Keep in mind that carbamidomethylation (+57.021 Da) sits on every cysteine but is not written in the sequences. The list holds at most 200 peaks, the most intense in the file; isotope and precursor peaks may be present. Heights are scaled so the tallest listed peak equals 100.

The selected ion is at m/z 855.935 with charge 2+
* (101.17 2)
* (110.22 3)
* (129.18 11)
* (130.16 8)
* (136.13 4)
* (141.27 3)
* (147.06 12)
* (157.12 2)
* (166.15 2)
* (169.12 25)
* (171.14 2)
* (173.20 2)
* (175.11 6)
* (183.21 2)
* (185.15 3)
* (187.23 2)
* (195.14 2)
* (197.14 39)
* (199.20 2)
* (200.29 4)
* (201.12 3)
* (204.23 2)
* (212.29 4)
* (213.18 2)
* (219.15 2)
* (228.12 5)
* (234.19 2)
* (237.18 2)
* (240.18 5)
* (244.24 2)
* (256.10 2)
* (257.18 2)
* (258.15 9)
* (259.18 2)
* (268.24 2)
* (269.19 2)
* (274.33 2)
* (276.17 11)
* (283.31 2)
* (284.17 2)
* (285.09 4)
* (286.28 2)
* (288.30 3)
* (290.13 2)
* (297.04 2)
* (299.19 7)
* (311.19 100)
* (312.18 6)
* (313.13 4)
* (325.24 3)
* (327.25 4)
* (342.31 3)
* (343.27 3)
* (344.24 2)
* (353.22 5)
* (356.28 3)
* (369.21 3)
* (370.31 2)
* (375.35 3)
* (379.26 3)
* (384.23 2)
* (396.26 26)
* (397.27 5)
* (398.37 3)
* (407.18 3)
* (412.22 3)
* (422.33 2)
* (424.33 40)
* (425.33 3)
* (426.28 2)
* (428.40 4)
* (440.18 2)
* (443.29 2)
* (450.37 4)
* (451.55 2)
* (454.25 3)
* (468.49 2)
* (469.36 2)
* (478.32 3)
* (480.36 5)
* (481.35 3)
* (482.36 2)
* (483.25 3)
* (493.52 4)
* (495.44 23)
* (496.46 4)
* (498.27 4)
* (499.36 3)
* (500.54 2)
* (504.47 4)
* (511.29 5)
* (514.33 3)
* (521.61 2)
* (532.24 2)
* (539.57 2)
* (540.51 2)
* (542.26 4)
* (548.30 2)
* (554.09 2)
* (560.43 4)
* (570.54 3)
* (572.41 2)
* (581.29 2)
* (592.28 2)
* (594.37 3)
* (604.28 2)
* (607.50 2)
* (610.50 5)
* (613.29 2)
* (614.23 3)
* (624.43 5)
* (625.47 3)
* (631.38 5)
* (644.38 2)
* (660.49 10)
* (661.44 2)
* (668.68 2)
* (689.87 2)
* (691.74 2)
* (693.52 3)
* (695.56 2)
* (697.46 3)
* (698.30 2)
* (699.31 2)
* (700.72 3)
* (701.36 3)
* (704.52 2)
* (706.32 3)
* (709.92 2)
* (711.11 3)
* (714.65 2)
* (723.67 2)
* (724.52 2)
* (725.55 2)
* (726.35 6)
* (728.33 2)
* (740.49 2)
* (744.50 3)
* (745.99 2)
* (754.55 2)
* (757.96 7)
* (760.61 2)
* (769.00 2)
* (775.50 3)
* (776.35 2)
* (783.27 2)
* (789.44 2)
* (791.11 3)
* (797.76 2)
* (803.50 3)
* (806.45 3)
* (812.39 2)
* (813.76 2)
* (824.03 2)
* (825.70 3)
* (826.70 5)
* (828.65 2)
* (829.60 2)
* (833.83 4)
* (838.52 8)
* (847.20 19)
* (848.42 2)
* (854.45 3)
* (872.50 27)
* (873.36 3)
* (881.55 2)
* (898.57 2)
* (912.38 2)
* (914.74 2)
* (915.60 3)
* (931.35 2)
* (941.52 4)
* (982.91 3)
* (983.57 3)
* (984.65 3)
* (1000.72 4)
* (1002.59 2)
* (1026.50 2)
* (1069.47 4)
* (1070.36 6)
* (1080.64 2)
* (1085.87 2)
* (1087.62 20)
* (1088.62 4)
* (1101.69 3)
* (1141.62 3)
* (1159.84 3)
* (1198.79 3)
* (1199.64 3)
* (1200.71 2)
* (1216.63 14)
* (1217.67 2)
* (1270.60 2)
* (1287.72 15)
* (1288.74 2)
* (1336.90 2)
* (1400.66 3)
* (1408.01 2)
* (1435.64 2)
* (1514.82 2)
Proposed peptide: [+26.0157]-VANLAESQPDREVEK
How sure: strong
Share of listed intensity explained: 50%
Cleavages seen: 11 of 14
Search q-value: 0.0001
Precursor neutral mass: 1709.855 Da
Ions assigned: 311.19 b3, 424.33 b4, 197.14 b2, 872.50 y7, 396.26 a4, 169.12 a2, 495.44 b5, 1087.62 y9, 847.20 precursor-H2O²⁺, 1287.72 y11, 1216.63 y10, 147.06 y1, 276.17 y2, 129.18 y1-H2O, 660.49 y5, 258.15 y2-H2O, 624.43 b6, 1088.62 y9 M+1, 496.46 b5 M+1, 375.35 y3, 478.32 b5-NH3, 873.36 y7 M+1, 1400.66 y12, 1199.64 y10-NH3, 983.57 y8-NH3, 775.50 y6, 425.33 b4 M+1, 407.18 b4-NH3, 1217.67 y10 M+1, 1514.82 y13, 661.44 y5 M+1, 283.31 a3, 1288.74 y11 M+1, 776.35 y6 M+1, 1200.71 y10-NH3 M+1

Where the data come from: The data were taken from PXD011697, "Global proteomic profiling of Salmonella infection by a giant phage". Sample details: organism: Salmonella enterica serovar Typhimurium; material: cells; medium: M9CA medium with glucose. enzyme=trypsin. The mass spectrometer was Orbitrap Fusion Lumos. Low-resolution MS/MS; allow 0.5 m/z on fragment masses.